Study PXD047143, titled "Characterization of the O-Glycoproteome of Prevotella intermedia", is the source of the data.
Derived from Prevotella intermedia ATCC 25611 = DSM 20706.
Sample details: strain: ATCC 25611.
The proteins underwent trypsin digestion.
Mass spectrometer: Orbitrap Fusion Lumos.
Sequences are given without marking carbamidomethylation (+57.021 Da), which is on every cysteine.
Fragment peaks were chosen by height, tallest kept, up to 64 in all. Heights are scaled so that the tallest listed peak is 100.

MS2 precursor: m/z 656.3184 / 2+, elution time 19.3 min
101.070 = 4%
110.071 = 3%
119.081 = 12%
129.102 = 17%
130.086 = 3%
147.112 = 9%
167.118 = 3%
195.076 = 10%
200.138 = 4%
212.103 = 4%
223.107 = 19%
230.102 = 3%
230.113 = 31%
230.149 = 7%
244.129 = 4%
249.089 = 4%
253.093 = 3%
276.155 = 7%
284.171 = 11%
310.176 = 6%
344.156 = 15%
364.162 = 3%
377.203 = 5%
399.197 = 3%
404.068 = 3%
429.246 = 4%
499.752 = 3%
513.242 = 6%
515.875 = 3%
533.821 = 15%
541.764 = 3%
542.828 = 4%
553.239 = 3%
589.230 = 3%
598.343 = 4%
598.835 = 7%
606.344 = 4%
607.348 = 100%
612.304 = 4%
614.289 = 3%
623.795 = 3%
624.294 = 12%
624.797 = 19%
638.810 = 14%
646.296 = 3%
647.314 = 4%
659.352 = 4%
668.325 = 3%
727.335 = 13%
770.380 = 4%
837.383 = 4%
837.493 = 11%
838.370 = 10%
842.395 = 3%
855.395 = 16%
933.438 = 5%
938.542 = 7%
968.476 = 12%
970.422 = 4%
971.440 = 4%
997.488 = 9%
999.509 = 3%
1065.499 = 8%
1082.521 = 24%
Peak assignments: [(147.11, "y1"), (284.17, "y2"), (399.20, "y3"), (513.24, "y4"), (612.30, "y5"), (727.34, "y6"), (855.40, "y7"), (968.48, "y8"), (1082.52, "y9"), (541.76, "y9(2+)"), (230.11, "b2"), (344.16, "b3"), (129.10, "y1-H2O"), (130.09, "y1-NH3"), (837.38, "y7-H2O"), (838.37, "y7-NH3"), (1065.50, "y9-NH3"), (212.10, "b2-H2O"), (647.31, "p-H2O(2+)"), (101.07, "immonium Q"), (110.07, "immonium H")]
Interpretation: TQNIQDVNDHK (almost certain)
PTMs: none | Chemical formula: C53H86N18O21 | Explained intensity: 37% | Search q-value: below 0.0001